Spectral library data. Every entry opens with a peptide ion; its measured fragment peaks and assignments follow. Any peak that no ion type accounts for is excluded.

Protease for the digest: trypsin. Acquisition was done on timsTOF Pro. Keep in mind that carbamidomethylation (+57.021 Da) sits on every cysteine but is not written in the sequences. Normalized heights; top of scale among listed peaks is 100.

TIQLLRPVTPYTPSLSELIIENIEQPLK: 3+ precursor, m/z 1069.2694
mz: 357.248, int: 91 <y3>
mz: 456.283, int: 11 <b4>
mz: 468.279, int: 23 <y4-NH3>
mz: 485.305, int: 78 <y4>
mz: 514.251, int: 11 <int PSLSE>
mz: 569.366, int: 8 <b5>
mz: 614.351, int: 27 <y5>
mz: 627.337, int: 20 <int PSLSEL>
mz: 683.893, int: 7 <b12-NH3++>
mz: 692.400, int: 34 <b12++>
mz: 692.901, int: 35 <b12++ 13C>
mz: 725.466, int: 37 <b6>
mz: 727.433, int: 18 <y6>
mz: 912.008, int: 19 <y16++>
mz: 912.508, int: 27 <y16++ 13C>
mz: 921.578, int: 14 <b8>
mz: 940.015, int: 27 <b17-H2O++>
mz: 949.020, int: 13 <b17++>
mz: 952.500, int: 8 <y8-H2O>
mz: 962.532, int: 8 <y17++>
mz: 970.520, int: 81 <y8>
mz: 1022.632, int: 39 <b9>
mz: 1083.604, int: 46 <y9>
mz: 1118.639, int: 26 <b20++>
mz: 1196.684, int: 57 <y10>
mz: 1309.764, int: 31 <y11>
mz: 1383.798, int: 18 <b12>
mz: 1525.845, int: 7 <y13>
mz: 1549.872, int: 15 <b14-H2O>
mz: 1567.875, int: 13 <b14>
mz: 1662.959, int: 22 <b15-H2O>
mz: 1767.996, int: 22 <b16>
mz: 1804.987, int: 17 <y16-H2O>
mz: 1992.123, int: 24 <b18-H2O>
mz: 2010.123, int: 90 <b18>
mz: 2105.202, int: 19 <b19-H2O>
mz: 2123.206, int: 100 <b19>
mz: 2184.184, int: 20 <y19>
mz: 2236.293, int: 81 <b20>
mz: 2365.332, int: 65 <b21>
mz: 2479.378, int: 24 <b22>
mz: 2592.456, int: 68 <b23>
mz: 2721.487, int: 57 <b24>
mz: 2849.565, int: 55 <b25>
mz: 3059.691, int: 23 <b27>
mz: 3205.809, int: 39 <precursor>
P(correct): 99%